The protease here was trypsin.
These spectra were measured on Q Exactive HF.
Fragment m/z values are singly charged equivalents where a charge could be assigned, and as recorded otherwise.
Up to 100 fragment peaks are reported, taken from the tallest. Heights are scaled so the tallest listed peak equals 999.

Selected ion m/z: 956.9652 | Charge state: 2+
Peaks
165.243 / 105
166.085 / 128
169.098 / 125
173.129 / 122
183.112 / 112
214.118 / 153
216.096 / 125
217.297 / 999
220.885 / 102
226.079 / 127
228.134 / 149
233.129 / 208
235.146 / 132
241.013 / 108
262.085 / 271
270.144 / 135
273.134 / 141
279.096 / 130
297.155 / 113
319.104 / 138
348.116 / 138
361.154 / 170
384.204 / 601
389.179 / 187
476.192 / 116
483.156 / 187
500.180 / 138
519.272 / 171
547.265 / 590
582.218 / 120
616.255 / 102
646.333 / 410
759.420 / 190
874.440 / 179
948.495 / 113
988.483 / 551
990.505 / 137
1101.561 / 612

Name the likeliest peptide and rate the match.
- VFHYVLDNLVNVM[Oxidation]NGY, very high, 99%

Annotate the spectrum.
int VN 214.118, int NL 228.134, int M[Oxidation]N 262.085, int M[Oxidation]NG 319.104, int NVM[Oxidation] 361.154, b3 384.204, y4-17 483.156, y4 500.180, a4 519.272, b4 547.265, y5-17 582.218, b5 646.333, b6 759.420, b7 874.440, b8 988.483, b9 1101.561